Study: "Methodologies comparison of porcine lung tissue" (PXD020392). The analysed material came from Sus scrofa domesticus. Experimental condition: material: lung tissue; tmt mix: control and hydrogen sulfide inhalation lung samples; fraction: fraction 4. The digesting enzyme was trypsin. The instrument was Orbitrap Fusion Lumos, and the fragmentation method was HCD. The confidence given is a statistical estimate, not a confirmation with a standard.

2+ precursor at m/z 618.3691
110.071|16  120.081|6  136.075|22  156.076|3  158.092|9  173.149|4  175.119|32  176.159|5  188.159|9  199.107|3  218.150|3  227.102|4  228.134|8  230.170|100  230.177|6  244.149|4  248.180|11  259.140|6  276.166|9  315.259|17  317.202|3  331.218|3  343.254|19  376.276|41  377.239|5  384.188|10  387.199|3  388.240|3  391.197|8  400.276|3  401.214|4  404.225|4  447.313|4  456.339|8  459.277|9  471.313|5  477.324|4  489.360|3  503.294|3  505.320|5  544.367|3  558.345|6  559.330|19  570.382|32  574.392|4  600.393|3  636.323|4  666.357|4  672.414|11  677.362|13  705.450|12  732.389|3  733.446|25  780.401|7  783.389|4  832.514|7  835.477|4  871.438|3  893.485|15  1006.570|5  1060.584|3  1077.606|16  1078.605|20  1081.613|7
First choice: (+229.16)-ILNYVQTR
Certainty: 0.99
PTMs: a TMT 6/10/11-plex tag on the N-terminus; Molecular formula: C53[13C]4H95N14[15N]O15; Theoretical neutral mass: 1234.7237 Da; Error: -0.0 ppm; Explained intensity: 52%; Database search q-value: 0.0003; Source protein: DDHD domain containing 2 (DDHD2, A0A0B8RT09); Residues whose order the peaks leave open: none
Peak annotations:
- Y immonium, 136.075
- y1-NH3, 158.092
- y1, 175.119
- whole tag, 230.170
- y2-NH3, 259.140
- y2, 276.166
- a1, 315.259
- b1, 343.254
- y3-NH3, 387.199
- LNY internal, 391.197
- y3, 404.225
- b2, 456.339
- y4, 503.294
- b3, 570.382
- y5, 666.357
- a4, 705.450
- b4, 733.446
- y6, 780.401
- b5, 832.514
- y7, 893.485